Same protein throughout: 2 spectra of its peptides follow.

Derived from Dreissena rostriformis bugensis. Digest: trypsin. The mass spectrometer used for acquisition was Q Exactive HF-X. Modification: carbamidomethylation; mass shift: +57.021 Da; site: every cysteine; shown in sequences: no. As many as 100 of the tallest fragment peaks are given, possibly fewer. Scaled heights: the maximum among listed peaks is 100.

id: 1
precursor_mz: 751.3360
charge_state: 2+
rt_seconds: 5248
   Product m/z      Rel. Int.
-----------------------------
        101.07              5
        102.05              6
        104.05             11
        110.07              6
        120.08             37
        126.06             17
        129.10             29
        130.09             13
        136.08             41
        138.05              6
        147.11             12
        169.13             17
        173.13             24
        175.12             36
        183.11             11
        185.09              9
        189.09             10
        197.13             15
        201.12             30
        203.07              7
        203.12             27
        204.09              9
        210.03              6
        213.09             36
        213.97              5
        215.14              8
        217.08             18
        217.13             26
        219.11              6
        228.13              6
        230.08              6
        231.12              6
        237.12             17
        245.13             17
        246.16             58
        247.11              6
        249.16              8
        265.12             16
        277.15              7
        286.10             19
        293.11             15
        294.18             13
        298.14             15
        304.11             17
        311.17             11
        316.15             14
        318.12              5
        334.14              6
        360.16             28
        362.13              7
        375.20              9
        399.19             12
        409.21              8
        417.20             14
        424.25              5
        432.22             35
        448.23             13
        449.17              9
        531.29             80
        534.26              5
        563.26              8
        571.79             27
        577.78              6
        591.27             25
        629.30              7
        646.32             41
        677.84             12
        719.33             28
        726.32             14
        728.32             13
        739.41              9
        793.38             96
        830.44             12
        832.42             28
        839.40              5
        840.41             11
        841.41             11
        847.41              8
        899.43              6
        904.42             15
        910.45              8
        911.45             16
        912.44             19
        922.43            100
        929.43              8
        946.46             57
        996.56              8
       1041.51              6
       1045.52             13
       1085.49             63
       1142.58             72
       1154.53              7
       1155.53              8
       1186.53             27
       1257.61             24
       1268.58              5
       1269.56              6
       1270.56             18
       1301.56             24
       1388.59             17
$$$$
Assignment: LSDTYEFDVGEAR (90%)
Interpreted peaks: 175.12 is y1 +R | 246.16 is y2 +A | 375.20 is y3 +E | 432.22 is y4 +G | 531.29 is y5 +V | 646.32 is y6 +D | 793.38 is y7 +F | 922.43 is y8 +E | 1085.49 is y9 +Y | 1186.53 is y10 +T | 1301.56 is y11 +D | 1388.59 is y12 +S | 201.12 is b2 +LS | 316.15 is b3 +D | 417.20 is b4 +T | 904.42 is y8-H2O | 183.11 is b2-H2O | 298.14 is b3-H2O | 399.19 is b4-H2O | 173.13 is a2 | 189.09 is internal-DT-CO | 203.07 is internal-SD | 217.08 is internal-DT | 237.12 is internal-TY-CO | 247.11 is internal-TY-H2O | 265.12 is internal-TY | 286.10 is internal-SDT-H2O | 293.11 is internal-YE | 304.11 is internal-SDT | 102.05 is imm(E) | 120.08 is imm(F) | 136.08 is imm(Y)

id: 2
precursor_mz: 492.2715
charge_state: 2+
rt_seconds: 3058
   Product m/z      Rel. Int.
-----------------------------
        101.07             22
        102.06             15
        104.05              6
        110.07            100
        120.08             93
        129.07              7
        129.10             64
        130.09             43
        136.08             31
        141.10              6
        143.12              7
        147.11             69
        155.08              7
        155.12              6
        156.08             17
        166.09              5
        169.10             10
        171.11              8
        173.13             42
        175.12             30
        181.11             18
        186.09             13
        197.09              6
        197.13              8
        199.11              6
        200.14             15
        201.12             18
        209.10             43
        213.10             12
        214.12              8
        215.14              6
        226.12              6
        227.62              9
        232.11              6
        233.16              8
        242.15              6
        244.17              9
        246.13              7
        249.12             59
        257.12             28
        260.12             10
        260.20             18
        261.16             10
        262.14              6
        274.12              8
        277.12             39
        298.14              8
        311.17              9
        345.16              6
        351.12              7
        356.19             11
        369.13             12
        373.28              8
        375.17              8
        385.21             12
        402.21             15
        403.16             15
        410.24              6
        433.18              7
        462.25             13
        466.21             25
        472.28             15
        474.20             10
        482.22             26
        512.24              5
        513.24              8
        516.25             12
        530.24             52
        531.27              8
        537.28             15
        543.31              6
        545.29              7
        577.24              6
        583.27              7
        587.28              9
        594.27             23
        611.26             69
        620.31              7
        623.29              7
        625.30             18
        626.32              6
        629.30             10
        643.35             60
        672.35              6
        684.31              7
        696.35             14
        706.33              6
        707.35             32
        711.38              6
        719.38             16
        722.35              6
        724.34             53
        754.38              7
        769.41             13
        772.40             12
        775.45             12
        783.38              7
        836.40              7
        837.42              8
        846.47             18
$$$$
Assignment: HACIELIK (99%)
Interpreted peaks: 147.11 is y1 +K | 260.20 is y2 +I | 373.28 is y3 +L | 846.47 is y7 | 209.10 is b2 +HA | 369.13 is b3 +C | 482.22 is b4 +I | 611.26 is b5 +E | 724.34 is b6 +L | 129.10 is y1-H2O | 130.09 is y1-NH3 | 351.12 is b3-H2O | 706.33 is b6-H2O | 181.11 is a2 | 583.27 is a5 | 696.35 is a6 | 345.16 is internal-ACI | 403.16 is internal-CIE | 516.25 is internal-CIEL | 102.06 is imm(E) | 110.07 is imm(H)

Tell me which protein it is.
Tr-type G domain-containing protein (DPMN_107685, A0A9D4K7C8, Dreissena polymorpha).

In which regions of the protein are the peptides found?
HACIELIK (559-566), LSDTYEFDVGEAR (629-641).

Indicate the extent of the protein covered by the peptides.
3% of the protein: 21 of 689 residues.